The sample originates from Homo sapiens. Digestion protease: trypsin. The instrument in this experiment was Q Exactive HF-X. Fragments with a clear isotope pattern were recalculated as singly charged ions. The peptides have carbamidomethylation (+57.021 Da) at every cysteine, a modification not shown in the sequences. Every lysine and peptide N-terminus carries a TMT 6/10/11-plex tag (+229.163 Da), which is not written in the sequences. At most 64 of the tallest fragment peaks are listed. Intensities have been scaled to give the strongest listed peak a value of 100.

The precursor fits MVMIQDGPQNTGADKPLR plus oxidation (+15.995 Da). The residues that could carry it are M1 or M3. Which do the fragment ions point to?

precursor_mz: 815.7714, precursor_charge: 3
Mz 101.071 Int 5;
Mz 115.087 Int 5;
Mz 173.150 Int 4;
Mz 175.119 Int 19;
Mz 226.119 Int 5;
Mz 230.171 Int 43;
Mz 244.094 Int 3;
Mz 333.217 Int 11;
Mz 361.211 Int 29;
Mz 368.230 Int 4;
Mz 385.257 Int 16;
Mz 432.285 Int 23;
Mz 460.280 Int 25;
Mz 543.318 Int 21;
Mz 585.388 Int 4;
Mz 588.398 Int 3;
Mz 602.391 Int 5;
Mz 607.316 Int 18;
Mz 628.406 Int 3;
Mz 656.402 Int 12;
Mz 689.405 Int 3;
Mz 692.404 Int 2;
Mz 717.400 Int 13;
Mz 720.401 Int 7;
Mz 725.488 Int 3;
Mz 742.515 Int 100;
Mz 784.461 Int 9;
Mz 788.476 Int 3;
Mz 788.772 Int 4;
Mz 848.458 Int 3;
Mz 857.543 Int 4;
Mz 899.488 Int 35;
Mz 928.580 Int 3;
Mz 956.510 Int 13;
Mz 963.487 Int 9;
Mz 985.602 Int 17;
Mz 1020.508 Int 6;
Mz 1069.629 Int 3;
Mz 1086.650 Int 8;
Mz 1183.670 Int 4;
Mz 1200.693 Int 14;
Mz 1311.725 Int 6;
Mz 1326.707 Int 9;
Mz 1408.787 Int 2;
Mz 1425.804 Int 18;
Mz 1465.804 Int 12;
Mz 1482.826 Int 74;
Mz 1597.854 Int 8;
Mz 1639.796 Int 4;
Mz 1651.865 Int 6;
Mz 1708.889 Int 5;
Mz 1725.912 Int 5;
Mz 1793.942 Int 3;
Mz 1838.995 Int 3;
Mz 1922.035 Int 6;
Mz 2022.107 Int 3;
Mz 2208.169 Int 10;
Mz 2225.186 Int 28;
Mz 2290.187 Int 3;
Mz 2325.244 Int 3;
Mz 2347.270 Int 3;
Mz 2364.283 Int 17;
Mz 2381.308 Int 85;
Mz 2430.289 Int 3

Site assignment: M3 (MVM[+15.9949]IQDGPQNTGADKPLR). The evidence from b1 at 361.211 and b2 at 460.280 fits M3 and not M1.

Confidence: secure, 99%
Ion assignments:
- 101.071: Imm-Q
- 175.119: y1
- 226.119: internal PQ
- 230.171: cleaved tag
- 244.094: internal QD
- 333.217: a1
- 361.211: b1
- 368.230: y3-NH3
- 385.257: y3
- 432.285: a2
- 460.280: b2
- 543.318: b3-CH4SO
- 607.316: b3
- 656.402: b4-CH4SO
- 692.404: a4
- 720.401: b4
- 725.488: y4-NH3
- 742.515: y4
- 784.461: b5-CH4SO
- 848.458: b5
- 857.543: y5
- 899.488: b6-CH4SO
- 928.580: y6
- 956.510: b7-CH4SO
- 963.487: b6
- 985.602: y7
- 1020.508: b7
- 1069.629: y8-NH3
- 1086.650: y8
- 1183.670: y9-NH3
- 1200.693: y9
- 1311.725: y10-NH3
- 1408.787: y11-NH3
- 1425.804: y11
- 1465.804: y12-NH3
- 1482.826: y12
- 1597.854: y13
- 1639.796: b14-CH4SO
- 1708.889: y14-NH3
- 1725.912: y14
- 1838.995: y15
- 1922.035: y16-CH4SO